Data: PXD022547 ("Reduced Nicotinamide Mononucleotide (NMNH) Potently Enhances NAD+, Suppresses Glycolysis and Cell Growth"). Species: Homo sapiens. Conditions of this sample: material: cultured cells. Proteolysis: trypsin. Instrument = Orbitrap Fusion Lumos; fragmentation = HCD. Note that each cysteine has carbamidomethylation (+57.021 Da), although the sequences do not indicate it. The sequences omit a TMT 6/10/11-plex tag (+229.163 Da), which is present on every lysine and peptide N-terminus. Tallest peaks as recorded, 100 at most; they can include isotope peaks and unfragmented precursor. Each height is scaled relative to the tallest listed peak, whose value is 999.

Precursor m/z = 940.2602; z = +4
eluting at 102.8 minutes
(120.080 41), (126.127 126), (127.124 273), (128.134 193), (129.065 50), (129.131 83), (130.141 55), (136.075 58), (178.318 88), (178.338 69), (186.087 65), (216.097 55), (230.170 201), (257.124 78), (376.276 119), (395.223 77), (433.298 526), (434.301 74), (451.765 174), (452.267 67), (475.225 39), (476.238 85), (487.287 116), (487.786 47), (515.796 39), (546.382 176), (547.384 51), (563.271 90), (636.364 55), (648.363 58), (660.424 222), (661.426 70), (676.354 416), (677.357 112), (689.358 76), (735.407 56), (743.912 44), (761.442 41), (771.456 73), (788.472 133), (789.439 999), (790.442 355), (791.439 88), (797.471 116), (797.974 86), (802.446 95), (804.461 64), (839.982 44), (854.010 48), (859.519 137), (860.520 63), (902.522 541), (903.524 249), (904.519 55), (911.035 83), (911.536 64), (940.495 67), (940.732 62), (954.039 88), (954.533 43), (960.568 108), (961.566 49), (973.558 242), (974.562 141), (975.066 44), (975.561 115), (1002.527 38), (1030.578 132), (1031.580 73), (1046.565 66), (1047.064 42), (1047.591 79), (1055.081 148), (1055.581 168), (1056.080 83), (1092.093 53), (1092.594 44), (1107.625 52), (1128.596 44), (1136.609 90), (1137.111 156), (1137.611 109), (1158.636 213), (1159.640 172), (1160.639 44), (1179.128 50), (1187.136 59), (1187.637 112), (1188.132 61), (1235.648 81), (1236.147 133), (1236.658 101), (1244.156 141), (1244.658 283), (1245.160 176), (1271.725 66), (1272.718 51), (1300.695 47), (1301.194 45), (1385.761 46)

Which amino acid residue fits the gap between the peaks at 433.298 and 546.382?
The step is 113.084; leucine or isoleucine (L/I) has residue mass 113.084 and matches it.

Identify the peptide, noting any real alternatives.
MDSLLIAGQINTYCQNIKEFTAQNLGK
Assignment confidence: 0.99
Other contenders: none in contention

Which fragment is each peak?
120.08 Imm-F, 126.13 reporter, 127.12 reporter, 128.13 reporter, 129.07 int AG, 129.13 reporter, 130.14 reporter, 136.08 Imm-Y, 186.09 int GQ, 216.10 int NT, 230.17 intact tag, 257.12 int AGQ, 376.28 y1, 433.30 y2, 434.30 y2 iso1, 476.24 b2, 546.38 y3, 547.38 y3 iso1, 563.27 b3, 648.36 a4, 660.42 y4, 661.43 y4 iso1, 676.35 b4, 677.36 b4 iso1, 761.44 a5, 771.46 y5-NH3, 789.44 b5, 790.44 b5 iso1, 791.44 b5 iso2, 797.47 y10++, 797.97 y10++ iso1, 854.01 y11++, 859.52 y6, 860.52 y6 iso1, 902.52 b6, 903.52 b6 iso1, 911.04 y12++, 911.54 y12++ iso1, 960.57 y7, 961.57 y7 iso1, 973.56 b7, 974.56 b7 iso1, 975.56 b7 iso2, 1030.58 b8, 1031.58 b8 iso1, 1046.57 y14-NH3++, 1047.06 y14-NH3++ iso1, 1055.08 y14++, 1055.58 y14++ iso1, 1056.08 y14++ iso2, 1136.61 y15++, 1137.11 y15++ iso1, 1137.61 y15++ iso2, 1158.64 b9, 1159.64 b9 iso1, 1160.64 b9 iso2, 1187.14 y16++, 1187.64 y16++ iso1, 1188.13 y16++ iso2, 1235.65 y17-NH3++, 1236.15 y17-NH3++ iso1, 1236.66 y17-NH3++ iso2, 1244.16 y17++, 1244.66 y17++ iso1, 1245.16 y17++ iso2, 1271.73 b10, 1272.72 b10 iso1, 1300.70 y18++, 1301.19 y18++ iso1, 1385.76 b11

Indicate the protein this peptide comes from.
Eukaryotic translation initiation factor 3 subunit H (EIF3H, O15372), residues 314 to 340.

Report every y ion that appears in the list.
y1, y2, y3, y4, y6, y7, y10, y11, y12, y14, y15, y16, y17 and y18.

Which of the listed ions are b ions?
b2, b3, b4, b5, b6, b7, b8, b9, b10 and b11.